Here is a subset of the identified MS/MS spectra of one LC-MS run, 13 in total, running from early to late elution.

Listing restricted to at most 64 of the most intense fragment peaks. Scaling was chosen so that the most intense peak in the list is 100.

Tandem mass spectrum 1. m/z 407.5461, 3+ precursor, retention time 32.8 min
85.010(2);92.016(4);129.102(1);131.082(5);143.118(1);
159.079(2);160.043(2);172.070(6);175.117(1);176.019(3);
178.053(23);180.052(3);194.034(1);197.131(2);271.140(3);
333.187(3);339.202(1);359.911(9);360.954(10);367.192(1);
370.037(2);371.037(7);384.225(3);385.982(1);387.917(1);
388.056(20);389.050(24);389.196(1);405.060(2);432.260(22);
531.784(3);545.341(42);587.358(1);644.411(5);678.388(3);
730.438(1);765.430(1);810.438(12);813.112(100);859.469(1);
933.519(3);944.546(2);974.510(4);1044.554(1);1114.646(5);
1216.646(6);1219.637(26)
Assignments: 131.082 a2; 159.079 b2; 531.784 y10^2; 678.388 y6; 765.430 y7; 933.519 y9; 1044.554 y10-H2O
Best match: SAEPASPKPSLH
Reliability: fairly high, 90%
Probably mixed in: GNVIVTGR (2+, m/z 408.24): 271.140 b3; 333.187 y3; 384.225 b4; 432.260 y4; 545.341 y5; 644.411 y6

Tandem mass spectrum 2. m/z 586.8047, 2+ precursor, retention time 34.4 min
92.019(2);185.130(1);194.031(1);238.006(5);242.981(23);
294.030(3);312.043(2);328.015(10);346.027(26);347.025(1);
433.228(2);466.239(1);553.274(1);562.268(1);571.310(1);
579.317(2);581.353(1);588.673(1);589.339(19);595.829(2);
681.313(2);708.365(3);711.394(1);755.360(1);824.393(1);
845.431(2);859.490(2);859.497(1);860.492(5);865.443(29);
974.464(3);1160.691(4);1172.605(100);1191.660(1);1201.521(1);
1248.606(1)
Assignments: 466.239 y3; 579.317 y4; 708.365 y5; 845.431 y6; 974.464 y7; 1172.605 p
Best match: VVEHELYQR
Reliability: fairly high, 90%

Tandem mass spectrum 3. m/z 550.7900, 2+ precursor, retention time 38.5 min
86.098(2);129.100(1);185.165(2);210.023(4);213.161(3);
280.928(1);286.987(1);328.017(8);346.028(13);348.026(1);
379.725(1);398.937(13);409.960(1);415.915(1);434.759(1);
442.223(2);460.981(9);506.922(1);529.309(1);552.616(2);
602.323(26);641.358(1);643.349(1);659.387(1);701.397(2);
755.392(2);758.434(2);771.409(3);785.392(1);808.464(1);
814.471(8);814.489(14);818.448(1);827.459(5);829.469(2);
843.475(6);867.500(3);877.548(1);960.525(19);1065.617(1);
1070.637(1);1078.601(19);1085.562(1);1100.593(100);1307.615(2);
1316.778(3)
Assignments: 86.098 L/I immonium; 442.223 y5; 641.358 y7; 827.459 y9
Best match: LC(+57.02)SVAKPPAAS
Reliability: fairly high, 90%

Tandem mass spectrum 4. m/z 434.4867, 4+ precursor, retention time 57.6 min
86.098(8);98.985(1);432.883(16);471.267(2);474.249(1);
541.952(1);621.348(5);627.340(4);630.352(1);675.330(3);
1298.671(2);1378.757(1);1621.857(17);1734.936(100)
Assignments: 86.098 L/I immonium; 621.348 y11^2; 630.352 y5; 1378.757 y12; 1621.857 y15
Best match: IGGEHGIGRLDIVENR
Reliability: fairly high, 90%

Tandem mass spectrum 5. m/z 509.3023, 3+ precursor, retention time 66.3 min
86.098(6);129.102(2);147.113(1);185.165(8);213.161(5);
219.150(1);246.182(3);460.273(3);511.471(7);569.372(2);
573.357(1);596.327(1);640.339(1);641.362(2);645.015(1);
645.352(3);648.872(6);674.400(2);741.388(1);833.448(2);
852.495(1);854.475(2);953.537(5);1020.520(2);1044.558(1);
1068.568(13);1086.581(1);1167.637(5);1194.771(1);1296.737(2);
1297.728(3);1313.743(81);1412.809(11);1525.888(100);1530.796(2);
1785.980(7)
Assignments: 86.098 L/I immonium; 129.102 y1-H2O; 147.113 y1; 246.182 y2; 460.273 y4; 573.357 y5; 641.362 y12-H2O^2; 674.400 y6; 852.495 b8; 953.537 b9; 1412.809 y13; 1525.888 p
Best match: LILRPGSDTIVDVK
Reliability: fairly high, 90%

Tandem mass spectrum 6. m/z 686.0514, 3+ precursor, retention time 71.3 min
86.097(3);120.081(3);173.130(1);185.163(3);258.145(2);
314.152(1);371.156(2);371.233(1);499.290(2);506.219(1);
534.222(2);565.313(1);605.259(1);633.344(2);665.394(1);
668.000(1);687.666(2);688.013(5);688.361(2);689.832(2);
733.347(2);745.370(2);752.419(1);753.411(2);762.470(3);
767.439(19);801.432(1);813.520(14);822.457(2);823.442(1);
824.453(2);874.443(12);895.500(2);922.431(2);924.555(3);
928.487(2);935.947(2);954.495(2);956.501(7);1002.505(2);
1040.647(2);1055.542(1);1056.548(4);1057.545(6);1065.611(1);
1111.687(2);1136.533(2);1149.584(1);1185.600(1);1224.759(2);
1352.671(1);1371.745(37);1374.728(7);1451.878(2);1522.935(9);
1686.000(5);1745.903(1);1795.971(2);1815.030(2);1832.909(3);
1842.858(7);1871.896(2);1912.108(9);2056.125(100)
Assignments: 86.097 L/I immonium; 371.156 b4; 371.233 y3-NH3; 534.222 b5; 605.259 b6; 813.520 y7; 924.555 y8-NH3; 1040.647 y9; 1111.687 y10; 1224.759 y11; 1522.935 y14; 1686.000 y15; 1815.030 y16; 1912.108 y17
Best match: SGPEYAQVLAVQPVKTQIK
Reliability: high, 99%

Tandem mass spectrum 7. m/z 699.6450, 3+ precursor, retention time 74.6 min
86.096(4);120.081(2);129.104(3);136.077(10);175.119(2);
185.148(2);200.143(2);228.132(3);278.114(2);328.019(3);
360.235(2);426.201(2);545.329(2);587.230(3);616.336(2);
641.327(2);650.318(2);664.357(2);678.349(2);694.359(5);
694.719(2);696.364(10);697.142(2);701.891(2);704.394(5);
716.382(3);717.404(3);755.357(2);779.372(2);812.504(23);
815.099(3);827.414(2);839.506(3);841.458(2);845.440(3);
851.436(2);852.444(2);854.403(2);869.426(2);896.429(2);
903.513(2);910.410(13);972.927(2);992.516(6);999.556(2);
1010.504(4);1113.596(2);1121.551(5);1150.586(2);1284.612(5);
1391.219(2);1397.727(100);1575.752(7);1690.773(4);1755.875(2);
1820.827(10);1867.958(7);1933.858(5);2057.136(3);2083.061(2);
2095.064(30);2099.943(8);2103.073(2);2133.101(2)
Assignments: 86.096 L/I immonium; 120.081 F immonium; 136.077 Y immonium; 175.119 y1; 278.114 b2; 360.235 y3; 779.372 y13-H2O^2; 845.440 y7; 910.410 y15^2; 992.516 y8; 1121.551 y9; 1284.612 y10; 1575.752 y13; 1690.773 y14; 1933.858 y16
Best match: YNEDSGFYEFEQLDGKR
Reliability: high, 99%

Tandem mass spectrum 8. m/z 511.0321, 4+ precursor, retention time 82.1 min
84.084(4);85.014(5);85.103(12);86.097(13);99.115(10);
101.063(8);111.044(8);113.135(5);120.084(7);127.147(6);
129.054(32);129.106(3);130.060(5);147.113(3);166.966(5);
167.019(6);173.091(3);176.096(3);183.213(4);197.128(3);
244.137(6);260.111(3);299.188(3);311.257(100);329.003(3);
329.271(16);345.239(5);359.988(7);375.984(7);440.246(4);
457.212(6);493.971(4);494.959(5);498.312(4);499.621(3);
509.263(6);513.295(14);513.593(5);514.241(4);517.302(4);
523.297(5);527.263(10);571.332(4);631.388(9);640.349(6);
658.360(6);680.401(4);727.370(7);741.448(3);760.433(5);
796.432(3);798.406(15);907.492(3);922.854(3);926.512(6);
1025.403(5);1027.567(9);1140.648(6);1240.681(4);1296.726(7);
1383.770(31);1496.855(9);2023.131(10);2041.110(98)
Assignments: 86.097 L/I immonium; 147.113 y1; 260.111 b2; 457.212 b4-NH3; 499.621 y15^3; 523.297 y16^3; 527.263 b5-H2O; 640.349 b6-H2O; 658.360 b6; 727.370 y7; 798.406 y8; 926.512 y9; 1027.567 y10; 1140.648 y11; 1296.726 y13; 1383.770 y14; 1496.855 y15; 2041.110 p
Best match: QMLTALSGVLTKAEAHATAK
Reliability: high, 99%

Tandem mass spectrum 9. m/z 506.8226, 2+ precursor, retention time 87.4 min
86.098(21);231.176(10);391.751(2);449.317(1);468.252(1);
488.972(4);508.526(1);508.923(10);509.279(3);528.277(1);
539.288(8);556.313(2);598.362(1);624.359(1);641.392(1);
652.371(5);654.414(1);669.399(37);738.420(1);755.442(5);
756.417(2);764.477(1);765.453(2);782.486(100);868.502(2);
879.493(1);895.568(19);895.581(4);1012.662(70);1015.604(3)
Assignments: 86.098 L/I immonium; 468.252 b5-NH3; 539.288 b6-NH3; 556.313 b6; 652.371 b7-NH3; 669.399 b7; 764.477 b8-H2O; 765.453 b8-NH3; 782.486 b8; 895.568 b9
Best match: AGKLDALLLV
Reliability: fairly high, 90%

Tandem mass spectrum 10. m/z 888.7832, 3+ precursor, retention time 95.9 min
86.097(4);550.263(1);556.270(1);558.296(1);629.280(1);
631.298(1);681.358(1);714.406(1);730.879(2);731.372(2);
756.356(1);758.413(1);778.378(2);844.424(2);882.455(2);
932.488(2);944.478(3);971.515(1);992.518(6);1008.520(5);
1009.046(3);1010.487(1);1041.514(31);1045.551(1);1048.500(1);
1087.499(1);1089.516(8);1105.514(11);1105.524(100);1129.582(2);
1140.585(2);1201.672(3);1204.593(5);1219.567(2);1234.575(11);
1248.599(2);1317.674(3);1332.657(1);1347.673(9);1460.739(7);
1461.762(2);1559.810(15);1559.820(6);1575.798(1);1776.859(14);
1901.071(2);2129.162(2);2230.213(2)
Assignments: 86.097 L/I immonium; 550.263 y4; 730.879 b14^2; 778.378 y6; 844.424 b8; 882.455 y15^2; 1008.520 b19^2; 1048.500 b10; 1087.499 y9-H2O; 1089.516 y19-H2O^2; 1105.524 b11; 1140.585 y10-CH4SO; 1204.593 y10; 1234.575 b12; 1317.674 y11; 1347.673 b13; 1460.739 b14; 1559.810 b15
Best match: VKLAGMEDGFGEILVPTEEVVEM(+15.99)R
Reliability: fairly high, 90%

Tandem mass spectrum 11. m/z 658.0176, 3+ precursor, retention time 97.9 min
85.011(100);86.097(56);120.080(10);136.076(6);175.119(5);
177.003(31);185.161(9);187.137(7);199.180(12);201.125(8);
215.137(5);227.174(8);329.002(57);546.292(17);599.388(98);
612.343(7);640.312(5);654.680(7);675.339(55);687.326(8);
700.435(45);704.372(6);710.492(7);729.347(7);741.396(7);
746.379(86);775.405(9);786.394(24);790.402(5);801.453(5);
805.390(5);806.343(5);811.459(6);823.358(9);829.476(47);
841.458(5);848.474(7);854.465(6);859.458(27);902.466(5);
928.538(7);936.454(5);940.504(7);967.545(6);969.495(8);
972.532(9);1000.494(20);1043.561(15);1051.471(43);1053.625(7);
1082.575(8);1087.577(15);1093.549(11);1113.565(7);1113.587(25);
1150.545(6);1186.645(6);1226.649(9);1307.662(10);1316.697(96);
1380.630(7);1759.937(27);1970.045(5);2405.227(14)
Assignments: 86.097 L/I immonium; 175.119 y1; 215.137 b2; 546.292 y5; 675.339 y6; 687.326 b7; 729.347 y7-NH3; 746.379 y7; 786.394 b8; 841.458 y8-H2O; 859.458 y8; 972.532 y9; 1000.494 b10; 1087.577 y10; 1113.587 b11; 1186.645 y11; 1226.649 b12
Best match: TLGEASQVVDLLAENGLSR
Reliability: high, 99%

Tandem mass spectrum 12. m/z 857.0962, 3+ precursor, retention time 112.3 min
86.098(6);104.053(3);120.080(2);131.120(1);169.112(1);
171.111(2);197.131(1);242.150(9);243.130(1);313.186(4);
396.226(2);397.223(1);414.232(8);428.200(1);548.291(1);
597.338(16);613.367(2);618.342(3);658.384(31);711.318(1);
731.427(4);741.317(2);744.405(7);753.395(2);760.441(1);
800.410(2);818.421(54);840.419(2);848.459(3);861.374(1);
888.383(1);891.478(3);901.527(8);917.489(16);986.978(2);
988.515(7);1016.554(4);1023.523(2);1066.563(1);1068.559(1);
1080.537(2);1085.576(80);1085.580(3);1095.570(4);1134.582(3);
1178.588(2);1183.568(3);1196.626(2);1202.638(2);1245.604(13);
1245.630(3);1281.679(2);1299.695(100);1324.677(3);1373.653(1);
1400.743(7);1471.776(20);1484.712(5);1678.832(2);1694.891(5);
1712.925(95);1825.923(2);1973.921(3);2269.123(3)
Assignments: 86.098 L/I immonium; 104.053 M immonium; 120.080 F immonium; 171.111 b2; 597.338 b6; 658.384 y6; 744.405 b7; 800.410 y7-H2O; 818.421 y7; 891.478 b8; 917.489 y8; 986.978 y17^2; 988.515 y9; 1068.559 y10-NH3; 1085.576 y10; 1095.570 b10; 1134.582 y20^2; 1178.588 b11-H2O; 1196.626 b11; 1245.604 y11; 1324.677 b12; 1373.653 y12; 1484.712 b13; 1678.832 y15
Best match: GLMPVVFFGFTQC(+57.02)PAVC(+57.02)PTTLAR
Reliability: high, 99%

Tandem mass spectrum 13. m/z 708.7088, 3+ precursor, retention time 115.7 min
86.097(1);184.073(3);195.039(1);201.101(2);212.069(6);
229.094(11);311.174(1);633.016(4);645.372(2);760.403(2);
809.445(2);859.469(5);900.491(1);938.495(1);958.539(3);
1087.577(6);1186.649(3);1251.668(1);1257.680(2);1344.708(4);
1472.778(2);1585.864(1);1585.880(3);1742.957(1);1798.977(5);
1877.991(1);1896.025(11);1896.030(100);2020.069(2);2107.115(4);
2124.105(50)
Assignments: 86.097 L/I immonium; 201.101 a2; 212.069 b2-NH3; 229.094 b2; 311.174 internal PGGV; 645.372 y5; 760.403 y6; 859.469 y7; 958.539 y8; 1087.577 y9; 1186.649 y10; 1257.680 y11; 1344.708 y12; 1472.778 y13; 1585.864 y14; 1798.977 y17; 1896.025 y18; 2124.105 p
Best match: NNPGGVLQSAVEVVDHFITK
Reliability: high, 99%

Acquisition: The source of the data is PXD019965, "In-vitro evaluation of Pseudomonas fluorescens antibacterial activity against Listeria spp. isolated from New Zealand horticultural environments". The specimen is from Pseudomonas fluorescens. Pseudomonas fluorescens isolates from an apple packhouse that inhibit Listeria on solid media were profiled by whole-cell lysate proteomics to compare secretion system proteins, especially the type VI secretion system, among strains. Four strains were analysed. Proteolysis: trypsin. MS instrument: TripleTOF 6600.